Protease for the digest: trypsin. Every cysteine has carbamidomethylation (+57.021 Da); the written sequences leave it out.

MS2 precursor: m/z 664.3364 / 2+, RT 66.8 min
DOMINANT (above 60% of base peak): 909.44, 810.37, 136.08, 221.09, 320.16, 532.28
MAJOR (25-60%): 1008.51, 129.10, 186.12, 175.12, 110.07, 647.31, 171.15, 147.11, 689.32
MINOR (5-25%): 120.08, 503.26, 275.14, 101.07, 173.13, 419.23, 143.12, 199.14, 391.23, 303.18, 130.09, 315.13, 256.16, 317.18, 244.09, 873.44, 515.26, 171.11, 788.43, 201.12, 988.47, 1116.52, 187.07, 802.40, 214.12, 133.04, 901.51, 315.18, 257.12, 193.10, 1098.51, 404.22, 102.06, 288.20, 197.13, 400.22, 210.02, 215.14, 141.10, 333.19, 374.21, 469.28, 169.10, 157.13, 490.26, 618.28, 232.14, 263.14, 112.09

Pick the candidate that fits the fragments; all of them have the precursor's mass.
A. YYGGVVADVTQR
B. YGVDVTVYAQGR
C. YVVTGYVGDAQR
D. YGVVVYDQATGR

YGVVVYDQATGR, choice D. Matches among the b and y ions: 4 for A, 5 for B, 4 for C and 12 for D.

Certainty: secure, 99%
Labelled peaks: 101.07: imm. Q; 112.09: imm. R-NH3; 136.08: imm. Y; 171.15: int. VV-CO; 175.12: y1; 193.10: a2; 199.14: int. VV; 221.09: b2; 232.14: y2; 244.09: int. DQ; 256.16: int. GVV; 263.14: int. VY; 315.13: int. DQA; 315.18: y3-H2O; 320.16: b3; 333.19: y3; 391.23: a4; 404.22: y4; 419.23: b4; 515.26: y5-NH3; 532.28: y5; 647.31: y6; 810.37: y7; 909.44: y8; 1008.51: y9